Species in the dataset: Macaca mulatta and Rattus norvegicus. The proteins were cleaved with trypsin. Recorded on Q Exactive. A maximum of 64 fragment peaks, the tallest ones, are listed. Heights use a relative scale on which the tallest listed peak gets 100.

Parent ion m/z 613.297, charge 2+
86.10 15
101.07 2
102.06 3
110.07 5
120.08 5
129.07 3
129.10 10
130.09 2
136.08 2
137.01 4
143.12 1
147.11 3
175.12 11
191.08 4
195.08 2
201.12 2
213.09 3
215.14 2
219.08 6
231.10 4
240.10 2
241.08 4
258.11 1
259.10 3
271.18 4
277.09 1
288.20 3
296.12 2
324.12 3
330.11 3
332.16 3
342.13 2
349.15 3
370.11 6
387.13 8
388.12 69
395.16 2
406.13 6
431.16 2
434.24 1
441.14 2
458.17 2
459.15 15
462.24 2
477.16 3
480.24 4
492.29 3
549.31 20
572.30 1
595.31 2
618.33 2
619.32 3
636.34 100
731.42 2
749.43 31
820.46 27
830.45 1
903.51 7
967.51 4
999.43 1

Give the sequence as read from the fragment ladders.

A precursor at m/z 613.297 with charge 2+ means a neutral mass of 1224.579 Da.

y-ion ladder, read starting at the C-terminus, from H2O plus a proton (19.018):
y1 175.12: +156.10 = R
y2 288.20: +113.08 = L/I
y4 492.29: +204.09 = a gap that may be F + G (this step gives no order)
y5 549.31: +57.02 = G
y6 636.34: +87.03 = S
y7 749.43: +113.09 = L/I
y8 820.46: +71.03 = A
y9 967.51: +147.05 = M(+15.99)
Gap from the last y ion to MH+: 258.08 = possibly E + E

Stepping through the b ions from the N-terminus, beginning from a proton (1.007):
b2 259.10: +258.09 = possibly E + E
b3 406.13: +147.03 = M(+15.99)
b4 477.16: +71.03 = A

Partial sequence: <gap 258.09>M[+15.9949]ALSG<gap 204.09>LR. Any L could be I.

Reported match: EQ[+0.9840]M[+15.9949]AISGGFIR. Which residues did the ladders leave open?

- EQ[+0.9840]: calculated 258.085, observed 258.09
- GF: calculated 204.090, observed 204.09
Calculated mass 1224.581 Da; observed 1224.579 Da.

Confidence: confident
Explained peaks: imm(L/I) 86.10; a1 102.06; imm(F) 120.08; y1 175.12; int(M[+15.9949]A-CO) 191.08; int(IS) 201.12; int(M[+15.9949]A) 219.08; a2 231.10; b2-H2O 241.08; b2 259.10; y2-NH3 271.18; int(Q[+0.9840]M[+15.9949]) 277.09; y2 288.20; int(M[+15.9949]AI) 332.16; b3-CH4SO 342.13; int(SGGF) 349.15; b3-H2O 388.12; b3 406.13; b4-H2O 459.15; b4 477.16; y4 492.29; y5 549.31; y6-H2O 618.33; y6-NH3 619.32; y6 636.34; y7-H2O 731.42; y7 749.43; y8 820.46; y9-CH4SO 903.51; y9 967.51